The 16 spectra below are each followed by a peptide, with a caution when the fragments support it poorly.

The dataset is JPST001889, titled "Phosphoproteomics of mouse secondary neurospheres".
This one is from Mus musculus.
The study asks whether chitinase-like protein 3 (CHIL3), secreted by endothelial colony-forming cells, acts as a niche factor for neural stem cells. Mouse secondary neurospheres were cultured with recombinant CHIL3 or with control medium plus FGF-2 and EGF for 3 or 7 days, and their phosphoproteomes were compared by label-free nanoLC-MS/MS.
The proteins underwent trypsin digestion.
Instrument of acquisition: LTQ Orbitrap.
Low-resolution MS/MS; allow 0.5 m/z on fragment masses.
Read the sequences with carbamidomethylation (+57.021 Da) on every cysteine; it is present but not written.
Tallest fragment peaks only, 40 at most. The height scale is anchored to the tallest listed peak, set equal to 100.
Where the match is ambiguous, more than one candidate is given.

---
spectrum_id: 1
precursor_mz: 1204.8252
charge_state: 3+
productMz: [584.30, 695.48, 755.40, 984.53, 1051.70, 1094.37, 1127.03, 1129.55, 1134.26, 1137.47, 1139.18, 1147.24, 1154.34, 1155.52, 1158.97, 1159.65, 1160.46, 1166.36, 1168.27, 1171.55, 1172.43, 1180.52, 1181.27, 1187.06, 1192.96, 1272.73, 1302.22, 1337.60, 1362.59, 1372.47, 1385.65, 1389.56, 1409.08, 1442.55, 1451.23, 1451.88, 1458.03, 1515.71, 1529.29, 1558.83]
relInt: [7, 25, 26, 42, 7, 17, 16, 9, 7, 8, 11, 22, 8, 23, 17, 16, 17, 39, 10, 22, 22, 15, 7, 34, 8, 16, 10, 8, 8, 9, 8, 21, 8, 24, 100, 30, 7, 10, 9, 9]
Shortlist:
1. QGS[+79.9663]GSSQPMEVQEGYGFGSDDPYSSAEPHVSGMK (tentative)
2. QGSGS[+79.9663]SQPMEVQEGYGFGSDDPYSSAEPHVSGMK (doubtful)
3. QGSGSS[+79.9663]QPMEVQEGYGFGSDDPYSSAEPHVSGMK (doubtful)
The site of the modification is ambiguous.
Taxon: Mus musculus
Precursor neutral mass: 3611.454 Da
Peak labels (top candidate): 584.30 = b6 | 695.48 = y13++ | 755.40 = y7 | 984.53 = y19++ | 1094.37 = y21++ | 1129.55 = y11 | 1158.97 = y22++ | 1168.27 = b11 | 1172.43 = p-H3PO4+++ | 1272.73 = y24++ | 1372.47 = y13-NH3 | 1389.56 = y13 | 1451.23 = y27++ | 1558.83 = y29++

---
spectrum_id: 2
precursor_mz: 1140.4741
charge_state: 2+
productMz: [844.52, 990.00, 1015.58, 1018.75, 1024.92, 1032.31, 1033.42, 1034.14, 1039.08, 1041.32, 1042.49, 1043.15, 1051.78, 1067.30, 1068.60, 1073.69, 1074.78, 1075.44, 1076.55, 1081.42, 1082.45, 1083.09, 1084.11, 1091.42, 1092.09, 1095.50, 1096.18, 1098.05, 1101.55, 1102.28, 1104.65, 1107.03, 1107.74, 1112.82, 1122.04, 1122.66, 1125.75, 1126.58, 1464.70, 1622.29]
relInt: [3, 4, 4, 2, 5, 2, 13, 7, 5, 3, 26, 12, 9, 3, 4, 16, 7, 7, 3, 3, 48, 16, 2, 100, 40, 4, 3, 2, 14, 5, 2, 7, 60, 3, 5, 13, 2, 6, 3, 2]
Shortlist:
1. HTFS[+79.9663]GVASVESSS[+79.9663]GEAFHVGK (doubtful)
2. HTFSGVASVESS[+79.9663]S[+79.9663]GEAFHVGK (doubtful)
3. HTFS[+79.9663]GVASVESS[+79.9663]SGEAFHVGK (doubtful)
4. HTFSGVAS[+79.9663]VESSS[+79.9663]GEAFHVGK (doubtful)
The site of the modification is ambiguous.
Precursor neutral mass: 2278.934 Da
Peak labels (top candidate): 844.52 = y8 | 1081.42 = y10-NH3 | 1091.42 = p-H3PO4++ | 1095.50 = b10

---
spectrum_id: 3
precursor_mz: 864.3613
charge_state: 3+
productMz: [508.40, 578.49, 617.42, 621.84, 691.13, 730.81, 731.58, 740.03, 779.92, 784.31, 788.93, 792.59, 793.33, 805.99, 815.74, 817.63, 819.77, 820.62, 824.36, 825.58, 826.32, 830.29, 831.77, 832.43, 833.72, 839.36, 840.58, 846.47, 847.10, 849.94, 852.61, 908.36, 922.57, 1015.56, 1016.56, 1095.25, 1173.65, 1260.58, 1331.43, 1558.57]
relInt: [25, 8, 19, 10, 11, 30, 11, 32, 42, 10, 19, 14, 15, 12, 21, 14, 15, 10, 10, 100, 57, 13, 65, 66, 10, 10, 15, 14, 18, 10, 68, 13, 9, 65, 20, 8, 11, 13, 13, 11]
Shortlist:
1. SRS[+79.9663]LS[+79.9663]NSNPDISGTPTSPDDEVR (doubtful)
2. S[+79.9663]RS[+79.9663]LSNSNPDISGTPTSPDDEVR (doubtful)
3. S[+79.9663]RSLS[+79.9663]NSNPDISGTPTSPDDEVR (doubtful)
4. SRSLS[+79.9663]NS[+79.9663]NPDISGTPTSPDDEVR (doubtful)
The site of the modification is ambiguous.
Precursor neutral mass: 2590.062 Da
Peak labels (top candidate): 508.40 = y9++ | 578.49 = y11-H2O++ | 617.42 = b11-H3PO4++ | 621.84 = y12-H2O++ | 691.13 = b5 | 740.03 = b14-H3PO4++ | 779.92 = b14-H2O++ | 793.33 = y15++ | 817.63 = y7 | 831.77 = p-H3PO4+++ | 839.36 = b16-H3PO4++ | 908.36 = b8-H3PO4 | 922.57 = b17-H2O++ | 1015.56 = y9 | 1016.56 = y9 isotope | 1095.25 = b20++ | 1173.65 = y11 | 1260.58 = y12 | 1331.43 = b11 | 1558.57 = b14-H2O

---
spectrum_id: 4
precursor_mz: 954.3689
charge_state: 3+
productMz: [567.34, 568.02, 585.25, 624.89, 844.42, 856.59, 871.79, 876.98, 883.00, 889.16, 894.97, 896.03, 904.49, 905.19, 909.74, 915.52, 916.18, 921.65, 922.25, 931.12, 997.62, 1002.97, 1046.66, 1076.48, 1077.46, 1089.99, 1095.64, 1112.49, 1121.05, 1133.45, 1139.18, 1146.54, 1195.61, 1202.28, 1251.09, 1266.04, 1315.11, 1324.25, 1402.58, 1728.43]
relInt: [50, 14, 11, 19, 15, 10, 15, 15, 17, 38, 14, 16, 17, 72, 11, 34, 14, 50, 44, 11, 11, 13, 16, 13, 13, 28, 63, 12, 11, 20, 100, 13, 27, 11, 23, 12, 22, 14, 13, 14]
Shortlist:
1. TLEQLSS[+79.9663]FSS[+79.9663]DEEDPGSCGHDIYK (tentative)
2. TLEQLSSFS[+79.9663]S[+79.9663]DEEDPGSCGHDIYK (doubtful)
3. TLEQLSS[+79.9663]FS[+79.9663]SDEEDPGSCGHDIYK (doubtful)
4. TLEQLS[+79.9663]SFSS[+79.9663]DEEDPGSCGHDIYK (doubtful)
The site of the modification is ambiguous.
Taxon: Mus musculus
Precursor neutral mass: 2860.085 Da
Peak labels (top candidate): 567.34 = y10++ or b5-H2O | 585.25 = b5 | 624.89 = y11++ | 883.00 = y22+++ | 889.16 = y16-H3PO4++ | 894.97 = y15++ | 904.49 = b15-H2O++ | 921.65 = p-H3PO4+++ | 1002.97 = y17-H2O++ | 1046.66 = y18-H3PO4++ | 1089.99 = y19-H3PO4++ | 1095.64 = y18++ | 1133.45 = y10 | 1139.18 = y19++ | 1146.54 = y20-H3PO4++ | 1195.61 = y20++ | 1315.11 = y22-H2O++ | 1324.25 = y22++ | 1728.43 = b14

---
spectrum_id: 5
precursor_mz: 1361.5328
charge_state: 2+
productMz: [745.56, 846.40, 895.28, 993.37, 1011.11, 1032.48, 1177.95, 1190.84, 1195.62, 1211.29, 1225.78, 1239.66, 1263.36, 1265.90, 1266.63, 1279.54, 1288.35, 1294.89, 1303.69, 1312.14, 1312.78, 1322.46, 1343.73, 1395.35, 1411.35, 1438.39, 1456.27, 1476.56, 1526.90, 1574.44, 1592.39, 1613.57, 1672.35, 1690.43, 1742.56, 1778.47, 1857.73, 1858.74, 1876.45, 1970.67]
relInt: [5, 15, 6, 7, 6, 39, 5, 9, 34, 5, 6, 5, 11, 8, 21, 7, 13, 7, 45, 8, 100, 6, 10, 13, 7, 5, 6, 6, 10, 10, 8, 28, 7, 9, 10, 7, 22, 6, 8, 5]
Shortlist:
1. SSS[+79.9663]QDS[+79.9663]LDESMEAYWTELENIK (doubtful)
2. SS[+79.9663]S[+79.9663]QDSLDESMEAYWTELENIK (doubtful)
3. SS[+79.9663]SQDS[+79.9663]LDESMEAYWTELENIK (doubtful)
4. S[+79.9663]SS[+79.9663]QDSLDESMEAYWTELENIK (doubtful)
The site of the modification is ambiguous.
Precursor neutral mass: 2721.051 Da
Peak labels (top candidate): 745.56 = y6 | 846.40 = y7 | 1011.11 = b9-H3PO4 | 1032.48 = y8 | 1190.84 = y19++ | 1195.62 = y9 | 1266.63 = y10 | 1312.78 = p-H3PO4++ | 1395.35 = y11 | 1438.39 = b12-H2O | 1456.27 = b12 | 1526.90 = y12 | 1592.39 = b14-H3PO4 | 1613.57 = y13 | 1672.35 = b14-H2O | 1690.43 = b14 | 1742.56 = y14 | 1778.47 = b15-H3PO4 | 1857.73 = y15 | 1858.74 = y15 isotope | 1876.45 = b15 | 1970.67 = y16

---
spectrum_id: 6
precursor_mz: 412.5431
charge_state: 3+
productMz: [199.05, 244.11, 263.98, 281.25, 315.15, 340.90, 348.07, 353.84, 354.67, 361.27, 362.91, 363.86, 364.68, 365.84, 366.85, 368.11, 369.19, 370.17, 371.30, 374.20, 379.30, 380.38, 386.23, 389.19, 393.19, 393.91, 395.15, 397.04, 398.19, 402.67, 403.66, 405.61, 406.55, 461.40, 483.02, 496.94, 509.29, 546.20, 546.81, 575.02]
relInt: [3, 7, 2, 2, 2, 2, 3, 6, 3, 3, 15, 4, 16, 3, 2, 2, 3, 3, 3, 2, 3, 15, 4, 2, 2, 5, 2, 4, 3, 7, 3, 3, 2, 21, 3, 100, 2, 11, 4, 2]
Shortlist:
1. SGVAVPTS[+79.9663]PKGR (leaning)
Precursor neutral mass: 1234.607 Da
Peak labels: 244.11 = b3 | 315.15 = b4 | 362.91 = y7-H3PO4++ or y6++ | 364.68 = y10+++ | 380.38 = p-H3PO4+++ | 461.40 = y8++ | 496.94 = y9++ | 546.20 = y10++

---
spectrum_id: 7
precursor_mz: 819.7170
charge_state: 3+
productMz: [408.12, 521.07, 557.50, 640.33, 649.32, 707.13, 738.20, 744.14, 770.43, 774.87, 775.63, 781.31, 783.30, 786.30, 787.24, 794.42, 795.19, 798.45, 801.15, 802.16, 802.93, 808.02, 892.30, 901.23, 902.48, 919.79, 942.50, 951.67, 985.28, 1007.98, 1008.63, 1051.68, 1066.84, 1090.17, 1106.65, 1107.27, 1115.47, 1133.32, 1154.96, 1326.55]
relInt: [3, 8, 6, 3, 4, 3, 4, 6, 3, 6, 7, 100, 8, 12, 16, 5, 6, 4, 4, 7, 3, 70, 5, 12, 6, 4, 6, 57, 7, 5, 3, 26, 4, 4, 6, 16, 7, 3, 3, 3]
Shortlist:
1. QVQSLTCEVDALKGTNES[+79.9663]LER (leaning)
2. QVQSLTCEVDALKGT[+79.9663]NESLER (doubtful)
The site of the modification is ambiguous.
Taxon: Mus musculus
Precursor neutral mass: 2456.129 Da
Peak labels (top candidate): 649.32 = y11++ | 787.24 = p-H3PO4+++ | 901.23 = y15++ | 902.48 = y16-H3PO4++ | 951.67 = y16++ | 985.28 = y8 | 1007.98 = y17++ | 1051.68 = y18++ | 1115.47 = y19++

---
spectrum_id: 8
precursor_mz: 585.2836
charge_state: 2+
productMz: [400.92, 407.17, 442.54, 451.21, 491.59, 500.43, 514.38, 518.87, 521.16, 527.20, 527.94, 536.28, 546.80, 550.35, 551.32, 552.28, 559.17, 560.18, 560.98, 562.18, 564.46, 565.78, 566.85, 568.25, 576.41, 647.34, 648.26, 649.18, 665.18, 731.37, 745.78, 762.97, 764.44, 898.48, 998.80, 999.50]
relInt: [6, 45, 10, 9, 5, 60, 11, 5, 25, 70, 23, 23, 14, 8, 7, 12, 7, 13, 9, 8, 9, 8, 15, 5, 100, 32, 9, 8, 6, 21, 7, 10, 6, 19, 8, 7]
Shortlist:
1. GLTS[+79.9663]PINPYK (confident)
Elemental formula: C50H81N12O18P
Taxon: Mus musculus
Precursor neutral mass: 1168.553 Da
Peak labels: 400.92 = y7-H3PO4++ | 407.17 = y3 | 451.21 = y8-H3PO4++ | 500.43 = y8++ | 521.16 = y4 | 576.41 = p-H2O++ | 665.18 = b7-H3PO4 | 731.37 = y6 | 898.48 = y7 | 999.50 = y8

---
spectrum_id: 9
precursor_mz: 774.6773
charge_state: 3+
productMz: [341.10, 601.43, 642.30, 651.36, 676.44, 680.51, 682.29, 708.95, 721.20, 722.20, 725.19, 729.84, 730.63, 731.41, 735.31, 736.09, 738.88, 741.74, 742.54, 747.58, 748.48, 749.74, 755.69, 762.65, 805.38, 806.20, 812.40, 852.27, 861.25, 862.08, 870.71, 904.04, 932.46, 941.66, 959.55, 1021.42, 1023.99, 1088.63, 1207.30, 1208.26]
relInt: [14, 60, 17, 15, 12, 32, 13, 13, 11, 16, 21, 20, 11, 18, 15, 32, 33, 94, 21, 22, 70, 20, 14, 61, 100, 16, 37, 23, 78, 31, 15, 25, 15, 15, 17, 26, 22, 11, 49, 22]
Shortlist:
1. GSCGLSRVDS[+79.9663]TTCLFPVEEK (tentative)
2. GS[+79.9663]CGLSRVDSTTCLFPVEEK (doubtful)
3. GSCGLSRVDST[+79.9663]TCLFPVEEK (doubtful)
4. GSCGLS[+79.9663]RVDSTTCLFPVEEK (doubtful)
The site of the modification is ambiguous.
Taxon: Mus musculus
Precursor neutral mass: 2321.010 Da
Peak labels (top candidate): 601.43 = y5 | 642.30 = b12-H2O++ | 651.36 = b12++ | 682.29 = b13-H3PO4++ | 722.20 = b13-H2O++ | 731.41 = b13++ or y6-NH3 | 738.88 = b14-H3PO4++ | 741.74 = p-H3PO4+++ | 748.48 = y6 | 755.69 = y19+++ | 812.40 = b15-H3PO4++ | 852.27 = b15-H2O++ | 932.46 = b9 | 959.55 = b17++ | 1021.42 = y8 | 1023.99 = b18++ | 1088.63 = b19++

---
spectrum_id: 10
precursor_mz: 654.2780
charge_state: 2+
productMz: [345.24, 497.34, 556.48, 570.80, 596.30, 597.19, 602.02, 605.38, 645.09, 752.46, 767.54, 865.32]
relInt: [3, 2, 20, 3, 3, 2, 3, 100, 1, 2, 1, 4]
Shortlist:
1. S[+79.9663]FKLSGFS[+79.9663]FK (leaning)
2. S[+79.9663]FKLS[+79.9663]GFSFK (doubtful)
The site of the modification is ambiguous.
Taxon: Mus musculus
Precursor neutral mass: 1306.541 Da
Peak labels (top candidate): 345.24 = b3-H3PO4 | 556.48 = b4 | 570.80 = y9++ | 605.38 = p-H3PO4++ | 767.54 = y7-H3PO4 | 865.32 = y7

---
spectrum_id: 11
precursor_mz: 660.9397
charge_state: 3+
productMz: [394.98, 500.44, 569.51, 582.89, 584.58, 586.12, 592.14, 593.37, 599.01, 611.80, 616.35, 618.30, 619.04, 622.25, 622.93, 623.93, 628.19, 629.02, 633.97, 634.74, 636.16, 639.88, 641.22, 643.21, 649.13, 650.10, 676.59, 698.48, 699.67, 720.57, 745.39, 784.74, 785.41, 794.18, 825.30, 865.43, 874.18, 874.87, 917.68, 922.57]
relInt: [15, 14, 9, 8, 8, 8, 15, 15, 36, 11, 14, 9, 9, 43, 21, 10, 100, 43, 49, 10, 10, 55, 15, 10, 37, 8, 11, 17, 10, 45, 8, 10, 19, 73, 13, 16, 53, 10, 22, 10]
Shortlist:
1. M[+15.9949]SCFSRPSM[+15.9949]S[+79.9663]PTPLDR (fairly confident)
Elemental formula: C77H126N23O30PS3
Taxon: Mus musculus
Precursor neutral mass: 1979.797 Da
Peak labels: 394.98 = b3 | 500.44 = y4 | 582.89 = y14+++ | 593.37 = b10-H3PO4++ | 599.01 = y10++ | 698.48 = y6 | 699.67 = y6 isotope | 720.57 = y12++ | 785.41 = b6 | 794.18 = y13++ | 865.43 = y7 | 874.18 = y14++ | 917.68 = y15++

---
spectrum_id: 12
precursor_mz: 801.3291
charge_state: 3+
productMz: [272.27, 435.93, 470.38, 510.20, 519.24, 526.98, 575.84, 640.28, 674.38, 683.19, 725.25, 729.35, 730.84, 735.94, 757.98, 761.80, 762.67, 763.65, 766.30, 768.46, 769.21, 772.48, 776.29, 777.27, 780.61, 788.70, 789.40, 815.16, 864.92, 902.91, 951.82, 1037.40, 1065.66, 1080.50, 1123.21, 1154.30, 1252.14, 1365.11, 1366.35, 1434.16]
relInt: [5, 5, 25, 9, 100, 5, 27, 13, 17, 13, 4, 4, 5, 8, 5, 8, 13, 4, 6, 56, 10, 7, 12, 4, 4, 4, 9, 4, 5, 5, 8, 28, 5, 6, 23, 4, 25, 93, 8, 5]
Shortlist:
1. [+42.0106]-AEEQDLS[+79.9663]EVELS[+79.9663]PVGSEEPR (fairly confident)
Elemental formula: C93H150N24O46P2
Taxon: Mus musculus
Precursor neutral mass: 2400.965 Da
Peak labels: 470.38 = y9-H3PO4++ | 519.24 = y9++ | 526.98 = y10-H3PO4++ | 575.84 = y10++ | 640.28 = y11++ | 674.38 = b11-H2O++ or y6 | 683.19 = b11++ | 766.30 = b13-H3PO4++ | 768.46 = p-H3PO4+++ | 788.70 = y14-H3PO4++ | 815.16 = b13++ | 864.92 = b14++ | 902.91 = y16-H3PO4++ | 951.82 = y16++ | 1037.40 = y9 | 1080.50 = y18++ | 1123.21 = b9 | 1154.30 = b10-H3PO4 | 1252.14 = b10 | 1365.11 = b11

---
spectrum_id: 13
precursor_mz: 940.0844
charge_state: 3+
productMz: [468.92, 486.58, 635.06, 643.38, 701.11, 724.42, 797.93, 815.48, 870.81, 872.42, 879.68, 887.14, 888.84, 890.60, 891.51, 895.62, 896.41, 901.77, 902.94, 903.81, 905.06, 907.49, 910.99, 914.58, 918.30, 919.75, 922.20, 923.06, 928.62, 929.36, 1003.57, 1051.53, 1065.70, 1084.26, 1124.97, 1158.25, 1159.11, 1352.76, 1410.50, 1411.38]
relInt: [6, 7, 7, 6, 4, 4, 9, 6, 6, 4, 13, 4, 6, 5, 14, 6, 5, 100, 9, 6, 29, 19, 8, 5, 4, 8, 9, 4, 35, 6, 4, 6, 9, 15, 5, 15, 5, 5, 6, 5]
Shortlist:
1. QNS[+79.9663]LEYMDQNDDRLKSEADTLPR (fairly confident)
Elemental formula: C112H181N34O47PS
Taxon: Mus musculus
Precursor neutral mass: 2817.231 Da
Peak labels: 486.58 = y4 | 815.48 = b6 | 879.68 = y15++ | 888.84 = y8 | 901.77 = b14++ | 907.49 = p-H3PO4+++ | 1084.26 = y18++ | 1158.25 = b19-H2O++

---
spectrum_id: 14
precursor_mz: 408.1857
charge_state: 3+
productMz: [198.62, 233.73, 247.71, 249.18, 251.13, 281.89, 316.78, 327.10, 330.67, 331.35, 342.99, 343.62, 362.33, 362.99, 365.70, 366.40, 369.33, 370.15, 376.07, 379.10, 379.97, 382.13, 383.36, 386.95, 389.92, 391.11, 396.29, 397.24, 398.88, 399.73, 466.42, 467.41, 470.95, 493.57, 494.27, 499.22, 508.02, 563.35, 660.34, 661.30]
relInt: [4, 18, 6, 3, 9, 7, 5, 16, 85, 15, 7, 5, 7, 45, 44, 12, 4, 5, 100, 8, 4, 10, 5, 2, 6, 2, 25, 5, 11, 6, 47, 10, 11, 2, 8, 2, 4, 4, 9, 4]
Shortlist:
1. ARS[+79.9663]APPMEGAR (leaning)
Precursor neutral mass: 1221.535 Da
Peak labels: 281.89 = b6-H3PO4++ | 330.67 = y6++ or b6++ | 396.29 = b7++ | 466.42 = b4 | 467.41 = b4 isotope | 660.34 = y6 or b6

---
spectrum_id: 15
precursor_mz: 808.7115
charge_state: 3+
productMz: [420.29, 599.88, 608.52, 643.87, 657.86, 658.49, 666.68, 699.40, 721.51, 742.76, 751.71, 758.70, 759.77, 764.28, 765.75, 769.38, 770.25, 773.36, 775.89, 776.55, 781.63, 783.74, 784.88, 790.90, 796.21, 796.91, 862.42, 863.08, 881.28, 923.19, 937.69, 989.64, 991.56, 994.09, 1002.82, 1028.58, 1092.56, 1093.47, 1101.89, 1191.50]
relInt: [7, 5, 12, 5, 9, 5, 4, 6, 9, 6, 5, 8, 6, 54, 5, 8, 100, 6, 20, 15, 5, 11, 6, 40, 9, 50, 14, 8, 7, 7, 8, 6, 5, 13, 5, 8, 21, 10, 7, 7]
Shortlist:
1. ESTESS[+79.9663]PGKHLVTSEELISEGK (tentative)
2. ESTES[+79.9663]SPGKHLVTSEELISEGK (doubtful)
3. ES[+79.9663]TESSPGKHLVTSEELISEGK (doubtful)
The site of the modification is ambiguous.
Taxon: Mus musculus
Precursor neutral mass: 2423.113 Da
Peak labels (top candidate): 420.29 = y4 | 608.52 = b11-H2O++ | 657.86 = b12-H2O++ | 721.51 = y13++ | 770.25 = a7 | 862.42 = y16++ | 937.69 = b17-H2O++ or y17-NH3++ | 989.64 = y18++ | 991.56 = y9 | 994.09 = b18-H2O++ | 1092.56 = y10 | 1093.47 = y10 isotope | 1191.50 = y11

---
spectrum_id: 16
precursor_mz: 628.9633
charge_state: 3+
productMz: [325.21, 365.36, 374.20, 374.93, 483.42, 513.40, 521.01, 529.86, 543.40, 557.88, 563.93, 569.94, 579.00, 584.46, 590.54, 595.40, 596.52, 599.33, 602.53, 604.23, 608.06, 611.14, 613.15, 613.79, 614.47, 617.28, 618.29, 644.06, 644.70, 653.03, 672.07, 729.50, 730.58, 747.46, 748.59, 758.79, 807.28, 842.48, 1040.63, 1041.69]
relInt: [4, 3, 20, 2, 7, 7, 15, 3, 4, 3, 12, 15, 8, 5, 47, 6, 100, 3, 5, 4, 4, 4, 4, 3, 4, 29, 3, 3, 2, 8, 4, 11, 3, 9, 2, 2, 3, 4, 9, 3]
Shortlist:
1. RTRS[+79.9663]PS[+79.9663]PTLGESLAPR (fairly confident)
2. RT[+79.9663]RSPS[+79.9663]PTLGESLAPR (doubtful)
The site of the modification is ambiguous.
Elemental formula: C72H127N25O30P2
Taxon: Mus musculus
Precursor neutral mass: 1883.868 Da
Peak labels (top candidate): 325.21 = y3-H2O | 365.36 = y7++ | 374.20 = b6-H3PO4++ | 483.42 = b4-H3PO4 | 521.01 = y10++ | 529.86 = b9-H3PO4++ | 543.40 = y5 | 569.94 = b9-H2O++ | 579.00 = b9++ | 596.52 = p-H3PO4+++ | 653.03 = y12++ | 672.07 = b11++ | 729.50 = y7 | 730.58 = y7 isotope | 747.46 = b6-H3PO4 | 748.59 = b6-H3PO4 isotope | 842.48 = y8 | 1040.63 = y10 | 1041.69 = y10 isotope